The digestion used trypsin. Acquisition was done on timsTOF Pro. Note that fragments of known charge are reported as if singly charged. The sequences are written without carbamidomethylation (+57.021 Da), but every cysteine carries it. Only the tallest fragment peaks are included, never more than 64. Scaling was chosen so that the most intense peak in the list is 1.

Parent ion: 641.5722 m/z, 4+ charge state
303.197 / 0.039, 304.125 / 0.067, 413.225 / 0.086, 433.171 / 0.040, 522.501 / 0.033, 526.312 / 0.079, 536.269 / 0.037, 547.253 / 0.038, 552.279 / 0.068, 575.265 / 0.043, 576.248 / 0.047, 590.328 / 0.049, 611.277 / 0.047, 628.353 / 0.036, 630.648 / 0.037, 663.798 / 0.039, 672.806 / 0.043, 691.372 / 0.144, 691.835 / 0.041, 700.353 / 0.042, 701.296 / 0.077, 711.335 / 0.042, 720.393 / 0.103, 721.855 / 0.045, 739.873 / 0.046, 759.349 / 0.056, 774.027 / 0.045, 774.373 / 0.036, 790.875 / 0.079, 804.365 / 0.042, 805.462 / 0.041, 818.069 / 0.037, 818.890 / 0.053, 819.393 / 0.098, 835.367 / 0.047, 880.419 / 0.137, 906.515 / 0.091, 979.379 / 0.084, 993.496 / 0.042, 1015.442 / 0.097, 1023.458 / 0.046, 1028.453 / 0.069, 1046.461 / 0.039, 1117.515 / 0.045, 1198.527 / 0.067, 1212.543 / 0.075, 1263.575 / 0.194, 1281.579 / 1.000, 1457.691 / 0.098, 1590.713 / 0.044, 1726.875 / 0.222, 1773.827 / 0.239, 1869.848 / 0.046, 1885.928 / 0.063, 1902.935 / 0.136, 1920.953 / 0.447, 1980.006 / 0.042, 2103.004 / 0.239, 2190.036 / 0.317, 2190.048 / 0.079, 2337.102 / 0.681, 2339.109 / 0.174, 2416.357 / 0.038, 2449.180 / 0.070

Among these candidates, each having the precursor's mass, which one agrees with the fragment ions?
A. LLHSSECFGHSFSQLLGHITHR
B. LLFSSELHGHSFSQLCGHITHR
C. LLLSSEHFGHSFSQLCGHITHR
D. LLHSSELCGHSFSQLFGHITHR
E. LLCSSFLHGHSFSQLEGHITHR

Answer: B (LLFSSELHGHSFSQLCGHITHR).

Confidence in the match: secure
Peak assignments: 413.225 [y3] | 526.312 [y4] | 552.279 [b10-H2O++] | 720.393 [y6] | 721.855 [b13++] | 818.890 [y14++] | 819.393 [y14++ 13C] | 880.419 [y7] | 993.496 [y8] | 1773.827 [y15] | 2103.004 [y18] | 2190.036 [y19] | 2337.102 [y20]